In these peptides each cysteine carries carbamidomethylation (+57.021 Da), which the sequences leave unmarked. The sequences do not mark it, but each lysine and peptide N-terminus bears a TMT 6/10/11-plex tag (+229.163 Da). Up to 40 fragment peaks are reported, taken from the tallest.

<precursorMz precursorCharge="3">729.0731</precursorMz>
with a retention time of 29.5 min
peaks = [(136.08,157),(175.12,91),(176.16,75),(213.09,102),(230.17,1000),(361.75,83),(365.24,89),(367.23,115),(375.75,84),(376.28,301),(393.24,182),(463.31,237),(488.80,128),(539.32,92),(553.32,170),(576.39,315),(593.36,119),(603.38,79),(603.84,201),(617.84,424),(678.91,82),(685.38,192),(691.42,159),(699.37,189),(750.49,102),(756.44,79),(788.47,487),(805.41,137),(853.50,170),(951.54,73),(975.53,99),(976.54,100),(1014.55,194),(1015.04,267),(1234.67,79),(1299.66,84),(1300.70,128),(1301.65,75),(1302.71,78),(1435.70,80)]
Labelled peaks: 376.28 y1+ +K; 463.31 y2+ +S; 576.39 y3+ +L; 691.42 y4+ +D; 788.47 y5+ +P; 951.54 y6+ +Y; 393.24 b1+ +Y; 750.49 b2+ +K; 375.75 b2++; 488.80 b4++ +PE; 553.32 b5++ +E; 1234.67 b6+ +E; 617.84 b6++; 699.37 b7++ +Y; 805.41 b9++ +PD; 365.24 a1+; 213.09 PD internal; 136.08 Imm-Y; 230.17 whole tag
Shortlist:
- YKPEEEYPDLSK (0.99)
Modifications: only the fixed ones; Calculated monoisotopic mass: 2184.1923 Da; Precursor error: +2.4 ppm; Intensity explained: 64%; Backbone bonds with an ion: 10 of 11; Species: Homo sapiens; Observed mass: 2184.197 Da

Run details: Source organism: Homo sapiens. Digest: trypsin. Recorded with HCD fragmentation (instrument: Q Exactive).